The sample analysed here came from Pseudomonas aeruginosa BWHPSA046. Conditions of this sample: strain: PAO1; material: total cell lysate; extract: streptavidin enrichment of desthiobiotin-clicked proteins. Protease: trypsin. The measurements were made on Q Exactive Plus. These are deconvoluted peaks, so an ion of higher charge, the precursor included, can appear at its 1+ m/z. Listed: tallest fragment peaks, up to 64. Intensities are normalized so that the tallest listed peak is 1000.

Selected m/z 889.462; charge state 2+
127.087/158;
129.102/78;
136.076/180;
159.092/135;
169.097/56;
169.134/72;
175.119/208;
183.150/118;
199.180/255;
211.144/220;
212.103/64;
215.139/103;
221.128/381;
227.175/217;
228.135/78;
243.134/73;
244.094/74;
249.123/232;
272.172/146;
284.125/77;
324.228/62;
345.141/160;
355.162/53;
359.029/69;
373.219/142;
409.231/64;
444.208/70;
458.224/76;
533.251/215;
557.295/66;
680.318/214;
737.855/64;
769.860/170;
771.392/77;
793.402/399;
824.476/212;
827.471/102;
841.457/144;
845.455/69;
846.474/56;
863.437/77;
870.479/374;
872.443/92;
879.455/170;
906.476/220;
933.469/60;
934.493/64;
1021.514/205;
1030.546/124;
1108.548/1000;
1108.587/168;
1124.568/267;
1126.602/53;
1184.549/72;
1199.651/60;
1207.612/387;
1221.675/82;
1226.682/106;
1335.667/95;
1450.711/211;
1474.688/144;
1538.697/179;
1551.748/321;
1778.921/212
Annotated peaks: 175.119 y1, 373.219 y3, 533.251 y4, 680.318 y5, 793.402 y6, 906.476 y7, 1021.514 y8, 1108.548 y9, 1207.612 y10, 1335.667 y11, 1450.711 y12, 1551.748 y13, 227.175 b2, 872.443 b8, 199.180 a2, 215.139 LT internal, 228.135 QV internal, 244.094 DQ internal, 345.141 TDQ internal, 444.208 TDQV internal, 458.224 LTDQ internal
Interpretation: ILTDQVSDILFC[+57.0215]PTR (99%)
Modifications: carbamidomethylation on C12
Chemical formula: C78H128N20O25S
Theoretical neutral mass: 1776.9080 Da
Share of listed intensity explained: 47%
Backbone bonds with an ion: 12 of 14
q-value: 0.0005
Taxon: Pseudomonas aeruginosa
Order not shown by the fragments: P13-T14